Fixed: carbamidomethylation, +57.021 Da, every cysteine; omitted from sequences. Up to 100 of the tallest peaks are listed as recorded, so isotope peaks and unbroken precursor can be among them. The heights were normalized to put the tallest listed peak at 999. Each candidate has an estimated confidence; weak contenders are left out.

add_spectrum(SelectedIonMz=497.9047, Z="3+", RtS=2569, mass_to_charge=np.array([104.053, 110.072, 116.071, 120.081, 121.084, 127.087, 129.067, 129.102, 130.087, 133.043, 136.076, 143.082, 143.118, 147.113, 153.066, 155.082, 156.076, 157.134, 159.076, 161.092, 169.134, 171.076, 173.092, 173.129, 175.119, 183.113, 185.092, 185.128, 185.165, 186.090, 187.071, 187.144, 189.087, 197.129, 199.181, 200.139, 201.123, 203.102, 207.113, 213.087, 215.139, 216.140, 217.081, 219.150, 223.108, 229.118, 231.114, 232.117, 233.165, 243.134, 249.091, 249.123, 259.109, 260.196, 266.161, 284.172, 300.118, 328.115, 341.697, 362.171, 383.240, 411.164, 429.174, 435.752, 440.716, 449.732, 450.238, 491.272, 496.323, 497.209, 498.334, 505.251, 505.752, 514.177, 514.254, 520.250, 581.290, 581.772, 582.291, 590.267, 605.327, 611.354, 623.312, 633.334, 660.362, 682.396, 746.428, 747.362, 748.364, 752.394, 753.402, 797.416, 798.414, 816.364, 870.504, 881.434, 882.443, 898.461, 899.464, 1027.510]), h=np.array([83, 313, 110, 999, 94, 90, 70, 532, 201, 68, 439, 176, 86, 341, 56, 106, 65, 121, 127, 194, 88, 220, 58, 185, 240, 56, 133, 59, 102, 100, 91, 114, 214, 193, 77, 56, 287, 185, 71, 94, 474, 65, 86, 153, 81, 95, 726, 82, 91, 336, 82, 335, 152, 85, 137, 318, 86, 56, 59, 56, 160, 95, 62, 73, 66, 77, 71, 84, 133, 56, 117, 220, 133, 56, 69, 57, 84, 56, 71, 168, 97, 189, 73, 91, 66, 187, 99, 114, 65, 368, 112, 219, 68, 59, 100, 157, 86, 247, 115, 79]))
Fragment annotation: Imm-H 110.072, Imm-F 120.081, Imm-F iso1 121.084, y_1-H2O+ 129.102, y_1-NH3+ 130.087, y_1+ 147.113, a_2+ 249.123, b_2-H2O+ 259.109, y_2-H2O+ 266.161, y_2+ 284.172, y_6++ 341.697, y_3+ 383.240, y_8++ 449.732, y_9-H2O++ 505.251, y_9-H2O++ iso1 505.752, y_9++ 514.254, y_5+ 611.354, y_6+ 682.396, y_7+ 797.416, y_7+ iso1 798.414, y_8-NH3+ 881.434, y_8-NH3+ iso1 882.443, y_8+ 898.461, y_8+ iso1 899.464, y_9+ 1027.510
Putative peptide: EFSTETDADIVHK
Probability correct: 0.99
Could also be: n/a
Elemental formula: C64H98N16O25
Calculated mass: 1490.6889 Da
Precursor error: +2.3 ppm
Share of listed intensity explained: 37%
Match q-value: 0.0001
Species: Giardia intestinalis
Measured neutral mass: 1490.692 Da
Order not shown by the fragments: E1-T4, D9-I10

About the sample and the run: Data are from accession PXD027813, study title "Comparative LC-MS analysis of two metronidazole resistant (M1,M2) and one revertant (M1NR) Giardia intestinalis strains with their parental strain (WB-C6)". The sample derives from Giardia lamblia ATCC 50803. The enzyme used for digestion was trypsin. Spectra were acquired by HCD fragmentation; the instrument was Q Exactive Plus.